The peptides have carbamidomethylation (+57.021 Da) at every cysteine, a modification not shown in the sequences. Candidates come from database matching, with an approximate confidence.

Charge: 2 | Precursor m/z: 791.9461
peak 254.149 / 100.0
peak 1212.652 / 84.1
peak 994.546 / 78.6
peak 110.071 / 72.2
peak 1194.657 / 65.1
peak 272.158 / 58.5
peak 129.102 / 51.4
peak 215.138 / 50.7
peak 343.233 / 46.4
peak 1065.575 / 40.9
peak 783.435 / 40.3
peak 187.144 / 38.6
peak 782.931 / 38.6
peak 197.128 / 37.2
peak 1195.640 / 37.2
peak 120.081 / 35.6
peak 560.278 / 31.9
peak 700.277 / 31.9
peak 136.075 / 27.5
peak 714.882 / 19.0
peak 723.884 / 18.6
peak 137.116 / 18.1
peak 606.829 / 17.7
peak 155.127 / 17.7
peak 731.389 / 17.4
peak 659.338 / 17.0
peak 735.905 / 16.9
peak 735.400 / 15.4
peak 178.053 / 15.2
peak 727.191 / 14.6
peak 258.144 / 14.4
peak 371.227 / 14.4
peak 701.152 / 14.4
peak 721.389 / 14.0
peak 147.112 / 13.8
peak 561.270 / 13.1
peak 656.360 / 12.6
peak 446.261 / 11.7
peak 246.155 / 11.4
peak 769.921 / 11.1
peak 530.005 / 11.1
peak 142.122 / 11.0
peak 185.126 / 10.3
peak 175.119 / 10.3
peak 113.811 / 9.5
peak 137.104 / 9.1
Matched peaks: 155.127 y1 +K(+8.01), 446.261 y4 +GPH, 731.389 y7 +PST, 994.546 y9 +PR(+10.01), 1065.575 y10 +A, 1212.652 y11 +F, 606.829 y11++, 656.360 y12++ +V, 735.400 y14++ +TG, 215.138 b2 +LT, 272.158 b3 +G, 371.227 b4 +V, 1194.657 b12, 714.882 b14++ +PH, 137.116 y1-H2O, 1195.640 y11-NH3, 197.128 b2-H2O, 254.149 b3-H2O, 187.144 a2, 343.233 a4, 782.931 precursor-H2O++, 783.435 precursor-NH3++, 258.144 internal TGV, 110.071 imm H, 120.081 imm F, 735.905 y14++ 13C
Best hit: LTGVFAPR(+10.01)PSTGPHK(+8.01) - 99%
Modifications: a heavy SILAC label on R8 and a heavy SILAC label on K15
Monoisotopic mass: 1581.8746 Da
Cleavages seen: 10 of 14
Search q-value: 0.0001
Observed mass: 1581.878 Da
Residues whose order the peaks leave open: P7-R8, P9-T11, P13-H14

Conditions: The sample was obtained from Homo sapiens. The sample: strain: HEK293T; material: nuclear extract pull-down; extract: mononucleosome pull-down, in-gel digest; bait: H2AK119ub1 mononucleosome and unmodified H2A mononucleosome mixed. The protease here was trypsin. Spectra from Q Exactive, fragmentation method HCD.